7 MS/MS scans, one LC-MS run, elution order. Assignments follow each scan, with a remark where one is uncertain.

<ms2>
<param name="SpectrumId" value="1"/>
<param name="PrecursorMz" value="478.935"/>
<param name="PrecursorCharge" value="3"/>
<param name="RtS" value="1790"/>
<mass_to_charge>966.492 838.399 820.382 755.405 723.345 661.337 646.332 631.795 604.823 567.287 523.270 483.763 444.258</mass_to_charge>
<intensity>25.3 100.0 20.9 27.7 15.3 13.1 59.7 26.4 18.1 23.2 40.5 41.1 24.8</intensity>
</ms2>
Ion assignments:
523.270,y5
604.823,y10^2+
723.345,y6-18
820.382,y7-18
838.399,y7
966.492,y8
Candidate sequences:
* ILLEKPW(+31.99)TSTSK: 40%

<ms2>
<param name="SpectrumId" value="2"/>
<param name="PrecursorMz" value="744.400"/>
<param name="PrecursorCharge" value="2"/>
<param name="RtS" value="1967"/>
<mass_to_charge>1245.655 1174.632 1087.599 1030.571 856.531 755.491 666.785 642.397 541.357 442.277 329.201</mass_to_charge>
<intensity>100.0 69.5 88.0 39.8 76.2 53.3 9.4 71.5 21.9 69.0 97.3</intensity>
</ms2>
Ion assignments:
329.201,y3
442.277,y4
541.357,y5
642.397,y6
755.491,y7
856.531,y8
1030.571,y9
1087.599,y10
1174.632,y11
1245.655,y12
Candidate sequences:
* LEASGC(+71.04)TLTVLPGR: 90%
Formula: C63H110N18O21S | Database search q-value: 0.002 | Stretches of unproven order: L1-E2, P12-R14

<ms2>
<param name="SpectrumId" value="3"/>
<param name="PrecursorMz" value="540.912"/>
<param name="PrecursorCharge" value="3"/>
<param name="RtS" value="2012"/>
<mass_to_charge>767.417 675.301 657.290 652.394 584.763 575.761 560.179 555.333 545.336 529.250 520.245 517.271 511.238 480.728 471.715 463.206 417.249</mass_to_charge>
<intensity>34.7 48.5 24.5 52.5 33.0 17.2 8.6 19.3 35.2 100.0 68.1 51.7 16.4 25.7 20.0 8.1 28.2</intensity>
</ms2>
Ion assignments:
417.249,y3
471.715,y7-18^2+
480.728,y7^2+
520.245,y8-18^2+
529.250,y8^2+
545.336,y4
584.763,y9-18^2+
675.301,y10^2+
Candidate sequences:
* DGVYEPDFEKLER and an aluminium ion in place of three protons (+23.958 Da), position not fixed by the fragments: 40%

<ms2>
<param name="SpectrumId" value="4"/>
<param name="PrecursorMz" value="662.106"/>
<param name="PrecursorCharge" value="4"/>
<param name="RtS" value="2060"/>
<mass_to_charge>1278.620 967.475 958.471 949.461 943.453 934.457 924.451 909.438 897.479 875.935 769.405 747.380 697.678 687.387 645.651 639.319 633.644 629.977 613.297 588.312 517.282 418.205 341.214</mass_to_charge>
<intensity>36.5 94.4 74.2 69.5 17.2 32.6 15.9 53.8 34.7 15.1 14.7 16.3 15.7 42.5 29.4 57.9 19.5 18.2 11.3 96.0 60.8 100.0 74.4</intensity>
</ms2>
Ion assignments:
418.205,y4
517.282,y5
588.312,y6
687.387,y7
697.678,y21^3+
747.380,y15^2+
1278.620,y13
Candidate sequences:
* TLGGILLPSTAQSKPQGGEVVAVGEGR with an aluminium ion in place of three protons (+23.958 Da) (unlocalised): 40%

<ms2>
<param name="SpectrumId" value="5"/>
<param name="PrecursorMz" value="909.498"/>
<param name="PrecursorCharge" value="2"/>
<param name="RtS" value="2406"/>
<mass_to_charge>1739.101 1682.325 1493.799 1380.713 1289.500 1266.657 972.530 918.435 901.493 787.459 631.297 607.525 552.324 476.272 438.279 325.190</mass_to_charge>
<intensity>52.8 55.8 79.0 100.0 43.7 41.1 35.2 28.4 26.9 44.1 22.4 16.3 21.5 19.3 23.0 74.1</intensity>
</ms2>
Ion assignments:
325.190,b3
438.279,b4
476.272,y4
552.324,b5
787.459,y7
901.493,y8
972.530,y9
1266.657,y11
1380.713,y12
1493.799,y13
Candidate sequences:
* PQVLNFFANPTITVEK: 90%
Formula: C85H132N20O24 | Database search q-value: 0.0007 | Cleavage: one end was not made by the enzyme | Stretches of unproven order: P1-V3, P10-I12, T13-K16

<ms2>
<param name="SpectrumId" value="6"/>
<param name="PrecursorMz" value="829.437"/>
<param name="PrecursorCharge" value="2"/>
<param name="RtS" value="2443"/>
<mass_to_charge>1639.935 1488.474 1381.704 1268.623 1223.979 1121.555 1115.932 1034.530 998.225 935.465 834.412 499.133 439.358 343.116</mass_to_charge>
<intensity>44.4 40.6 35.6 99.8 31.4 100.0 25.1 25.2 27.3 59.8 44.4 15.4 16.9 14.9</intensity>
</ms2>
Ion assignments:
834.412,y7
935.465,y8
1034.530,y9
1121.555,y10
1268.623,y11
1381.704,y12
Candidate sequences:
* LYLFSVTGNGLQW(+31.99)K: 35%

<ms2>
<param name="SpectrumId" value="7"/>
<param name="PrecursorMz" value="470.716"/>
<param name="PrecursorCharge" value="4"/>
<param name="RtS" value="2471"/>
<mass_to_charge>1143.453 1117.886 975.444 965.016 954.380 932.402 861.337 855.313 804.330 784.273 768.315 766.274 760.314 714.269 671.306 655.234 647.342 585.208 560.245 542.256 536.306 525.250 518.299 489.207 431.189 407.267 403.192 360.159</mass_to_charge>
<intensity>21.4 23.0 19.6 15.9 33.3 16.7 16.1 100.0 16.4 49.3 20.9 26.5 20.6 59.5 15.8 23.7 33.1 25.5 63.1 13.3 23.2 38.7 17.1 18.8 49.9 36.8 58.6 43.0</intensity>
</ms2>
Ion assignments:
360.159,int(PDF)
407.267,y3
431.189,b4
518.299,y4-18
536.306,y4
560.245,b5
647.342,y5-17
766.274,b7-18
784.273,b7
855.313,b8
954.380,b9
Candidate sequences:
* APDFEAEAVFDQEFIK and an aluminium ion in place of three protons (+23.958 Da), position not fixed by the fragments: 40%

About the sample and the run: This one is from Arabidopsis thaliana. Protease for the digest: trypsin. MS used: Q Exactive.